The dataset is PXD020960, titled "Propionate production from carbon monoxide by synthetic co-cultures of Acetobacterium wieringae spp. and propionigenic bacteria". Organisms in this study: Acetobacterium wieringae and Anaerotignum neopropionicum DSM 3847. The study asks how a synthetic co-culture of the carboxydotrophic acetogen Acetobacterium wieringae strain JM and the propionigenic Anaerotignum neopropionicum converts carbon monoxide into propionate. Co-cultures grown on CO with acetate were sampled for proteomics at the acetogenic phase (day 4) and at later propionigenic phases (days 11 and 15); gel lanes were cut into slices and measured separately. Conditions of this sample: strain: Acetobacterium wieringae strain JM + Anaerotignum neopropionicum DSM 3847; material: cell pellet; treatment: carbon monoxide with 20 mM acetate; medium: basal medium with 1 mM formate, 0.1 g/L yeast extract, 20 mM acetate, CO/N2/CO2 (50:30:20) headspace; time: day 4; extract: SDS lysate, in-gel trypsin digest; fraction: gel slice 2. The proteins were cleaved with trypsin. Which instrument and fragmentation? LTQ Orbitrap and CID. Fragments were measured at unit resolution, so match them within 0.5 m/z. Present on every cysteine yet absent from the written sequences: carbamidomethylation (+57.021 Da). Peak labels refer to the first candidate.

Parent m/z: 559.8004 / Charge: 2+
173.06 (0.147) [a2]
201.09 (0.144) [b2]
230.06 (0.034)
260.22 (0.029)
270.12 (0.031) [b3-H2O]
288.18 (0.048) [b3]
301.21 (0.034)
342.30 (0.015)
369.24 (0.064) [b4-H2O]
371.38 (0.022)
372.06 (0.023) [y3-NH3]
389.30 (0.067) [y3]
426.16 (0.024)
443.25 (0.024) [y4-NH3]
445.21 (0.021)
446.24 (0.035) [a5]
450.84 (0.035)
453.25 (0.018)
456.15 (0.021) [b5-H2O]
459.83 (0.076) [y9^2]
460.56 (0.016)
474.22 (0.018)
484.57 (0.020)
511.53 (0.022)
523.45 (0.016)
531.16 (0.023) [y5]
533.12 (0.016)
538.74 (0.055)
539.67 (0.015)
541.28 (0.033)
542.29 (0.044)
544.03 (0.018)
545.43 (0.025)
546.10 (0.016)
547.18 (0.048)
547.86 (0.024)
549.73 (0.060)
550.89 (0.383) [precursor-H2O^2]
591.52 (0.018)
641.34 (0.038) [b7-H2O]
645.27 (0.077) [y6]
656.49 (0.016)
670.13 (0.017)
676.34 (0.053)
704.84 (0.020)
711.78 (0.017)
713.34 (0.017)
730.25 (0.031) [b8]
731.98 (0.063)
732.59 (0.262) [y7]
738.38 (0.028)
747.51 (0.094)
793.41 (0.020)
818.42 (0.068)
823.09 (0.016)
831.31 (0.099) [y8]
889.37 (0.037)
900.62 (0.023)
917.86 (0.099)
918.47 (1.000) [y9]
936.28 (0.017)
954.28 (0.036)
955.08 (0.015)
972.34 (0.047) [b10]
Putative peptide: SISVSNAAELK
Est. probability: 0.90
Chemical formula: C47H83N13O18 | Calculated mass: 1117.5979 Da | Error: -10.4 ppm | Explained intensity: 66% | Backbone bonds with an ion: 7 of 10 | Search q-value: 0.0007 | Protein match: Endo-1,4-beta-xylanase A (xynA1_11, A0A136WAY2) | Position in protein: 439-449 | Neutral mass: 1117.586 Da | Residues whose order the peaks leave open: S1-I2, E9-L10